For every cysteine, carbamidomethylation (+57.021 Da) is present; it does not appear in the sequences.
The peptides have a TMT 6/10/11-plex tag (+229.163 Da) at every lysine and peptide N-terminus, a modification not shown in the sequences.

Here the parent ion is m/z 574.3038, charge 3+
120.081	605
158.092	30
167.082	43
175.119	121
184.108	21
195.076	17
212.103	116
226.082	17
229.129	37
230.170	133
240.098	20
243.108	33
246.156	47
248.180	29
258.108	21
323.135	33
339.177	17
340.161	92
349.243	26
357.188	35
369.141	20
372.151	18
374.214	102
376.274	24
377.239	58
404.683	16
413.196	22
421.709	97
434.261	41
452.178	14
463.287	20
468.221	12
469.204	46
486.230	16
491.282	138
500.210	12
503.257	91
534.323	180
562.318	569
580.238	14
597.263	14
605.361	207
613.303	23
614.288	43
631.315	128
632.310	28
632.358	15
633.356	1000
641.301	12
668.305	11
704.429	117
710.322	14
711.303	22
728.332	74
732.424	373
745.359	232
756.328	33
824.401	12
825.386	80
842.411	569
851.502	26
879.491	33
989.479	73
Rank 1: FGGAAVFPNQEQAR
Confidence: 99%
Alternative assignments: none close
Mods: only the fixed ones
Elemental formula: C74[13C]4H118N21[15N]O22
Monoisotopic mass: 1719.8896 Da
Precursor mass error: +0.0 ppm
Cleavages seen: 13 of 13
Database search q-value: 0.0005
Source protein: Thymidine phosphorylase (TYMP, P19971)
Taxon: Homo sapiens
Measured neutral mass: 1719.890 Da
Order taken from the database: none
Assignments: Imm-F at 120.081 | y1-NH3 at 158.092 | y1 at 175.119 | int PN-CO at 184.108 | int PN at 212.103 | y2-NH3 at 229.129 | cleaved tag at 230.170 | int QE-H2O at 240.098 | int NQ at 243.108 | y2 at 246.156 | int QE at 258.108 | int PNQ at 340.161 | a1 at 349.243 | y3-NH3 at 357.188 | int NQE at 372.151 | y3 at 374.214 | b1 at 377.239 | y7-NH3++ at 413.196 | y7++ at 421.709 | b2 at 434.261 | a3 at 463.287 | int PNQE at 469.204 | y4-NH3 at 486.230 | b3 at 491.282 | int NQEQ at 500.210 | y4 at 503.257 | a4 at 534.323 | b4 at 562.318 | int PNQEQ at 597.263 | a5 at 605.361 | y5-H2O at 613.303 | y5-NH3 at 614.288 | y5 at 631.315 | b5 at 633.356 | int PNQEQA at 668.305 | a6 at 704.429 | y6-NH3 at 728.332 | b6 at 732.424 | y6 at 745.359 | y7-H2O at 824.401 | y7-NH3 at 825.386 | y7 at 842.411 | a7 at 851.502 | b7 at 879.491 | y8 at 989.479

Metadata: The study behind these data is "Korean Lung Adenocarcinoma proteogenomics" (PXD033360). In terms of species, the sample is from Homo sapiens. The sample: material: lung tissue; clinical group: never-smoker lung adenocarcinoma without EGFR or ALK alteration; extract: tryptic peptides, high-pH reversed-phase fraction, global proteome; fraction: 7. Cleavage enzyme: trypsin. MS instrument: Q Exactive | fragmentation: HCD.